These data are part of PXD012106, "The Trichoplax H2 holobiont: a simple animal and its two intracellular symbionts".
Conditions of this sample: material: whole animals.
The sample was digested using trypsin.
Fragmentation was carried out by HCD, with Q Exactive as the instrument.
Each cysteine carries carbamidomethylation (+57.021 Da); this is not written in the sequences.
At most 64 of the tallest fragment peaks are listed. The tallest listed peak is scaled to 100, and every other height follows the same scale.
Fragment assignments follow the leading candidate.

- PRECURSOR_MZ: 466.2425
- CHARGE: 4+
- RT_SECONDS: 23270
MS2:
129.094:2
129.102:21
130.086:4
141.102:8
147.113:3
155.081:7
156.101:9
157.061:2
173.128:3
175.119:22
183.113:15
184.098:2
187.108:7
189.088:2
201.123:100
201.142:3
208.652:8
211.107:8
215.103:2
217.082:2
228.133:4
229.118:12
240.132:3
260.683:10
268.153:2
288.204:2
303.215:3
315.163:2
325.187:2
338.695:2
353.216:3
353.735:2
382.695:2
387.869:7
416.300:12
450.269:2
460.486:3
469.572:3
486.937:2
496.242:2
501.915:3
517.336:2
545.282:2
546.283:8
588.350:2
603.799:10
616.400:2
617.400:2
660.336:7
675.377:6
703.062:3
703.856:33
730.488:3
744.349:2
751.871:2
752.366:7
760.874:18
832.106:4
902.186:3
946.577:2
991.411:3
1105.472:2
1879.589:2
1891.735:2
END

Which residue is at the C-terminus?
That is arginine (R).

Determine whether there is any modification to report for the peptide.
No, nothing to report.

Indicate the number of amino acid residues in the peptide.
16 residues.

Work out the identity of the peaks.
175.119 is y1, 303.215 is y2, 416.300 is y3, 208.652 is y3++, 588.350 is y5, 675.377 is y6, 546.283 is y9++, 603.799 is y10++, 660.336 is y11++, 703.856 is y12++, 469.572 is y12+++, 760.874 is y13++, 545.282 is y14+++, 229.118 is b2, 751.871 is y13-H2O++, 752.366 is y13-NH3++, 211.107 is b2-H2O, 201.123 is a2, 228.133 is int LN, 315.163 is int LNS

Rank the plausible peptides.
- DILNSIDREMSGDLKR (confidence 0.99)

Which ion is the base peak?
The peak at m/z 201.123 belongs to a2, i.e. the first 2 residues (DI), charge 1+, minus CO.

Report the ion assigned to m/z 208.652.
That peak, m/z 208.652, is y3++: the last 3 residues (LKR), charge 2+.